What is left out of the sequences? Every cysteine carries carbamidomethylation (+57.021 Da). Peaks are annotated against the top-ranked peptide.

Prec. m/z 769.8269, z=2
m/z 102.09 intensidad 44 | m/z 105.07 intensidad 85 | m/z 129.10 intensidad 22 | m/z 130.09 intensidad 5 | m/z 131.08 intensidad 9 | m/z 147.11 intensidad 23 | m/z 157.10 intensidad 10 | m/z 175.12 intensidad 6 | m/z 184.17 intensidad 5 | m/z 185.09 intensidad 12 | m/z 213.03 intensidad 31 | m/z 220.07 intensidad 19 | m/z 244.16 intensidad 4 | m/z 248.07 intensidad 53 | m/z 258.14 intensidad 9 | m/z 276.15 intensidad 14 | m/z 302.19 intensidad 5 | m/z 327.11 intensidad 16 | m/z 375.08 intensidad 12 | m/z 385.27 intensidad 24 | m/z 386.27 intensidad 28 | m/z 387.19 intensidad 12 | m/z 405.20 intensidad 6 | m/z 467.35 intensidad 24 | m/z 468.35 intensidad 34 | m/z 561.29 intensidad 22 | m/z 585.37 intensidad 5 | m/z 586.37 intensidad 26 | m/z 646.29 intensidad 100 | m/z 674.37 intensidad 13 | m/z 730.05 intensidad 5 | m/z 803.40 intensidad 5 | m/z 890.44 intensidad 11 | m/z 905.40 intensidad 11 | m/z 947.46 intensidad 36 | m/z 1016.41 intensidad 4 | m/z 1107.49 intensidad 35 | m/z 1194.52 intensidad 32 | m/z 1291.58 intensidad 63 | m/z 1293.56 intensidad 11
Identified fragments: y_1 at 147.11; y_2 at 276.15; y_3 at 405.20; y_5 at 561.29; y_6 at 674.37; y_7 at 803.40; y_8 at 890.44; y_9 at 947.46; y_10 at 1107.49; y_11 at 1194.52; y_12 at 1291.58; y_12 2+ at 646.29; b_2 at 248.07; y_1-H2O at 129.10; y_1-NH3 at 130.09; y_2-H2O at 258.14; y_3-H2O at 387.19; b_3-H2O at 327.11; a_2 at 220.07; internal GV at 157.10; internal PS at 185.09
Best match: SCPSCGSELGVEEK
Assignment confidence: 99%
Molecular formula: C60H99N17O26S2
Monoisotopic mass: 1537.6389 Da
Matched intensity: 58%
Backbone bonds with an ion: 11 of 13
Protein match: F-box only protein 24 (FBXO24, O75426)
Organism: Homo sapiens
Precursor neutral mass: 1537.639 Da

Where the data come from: Source species: Homo sapiens. Recorded for this sample: material: ejaculated spermatozoa. Enzyme: trypsin. The peptide ions were fragmented by HCD.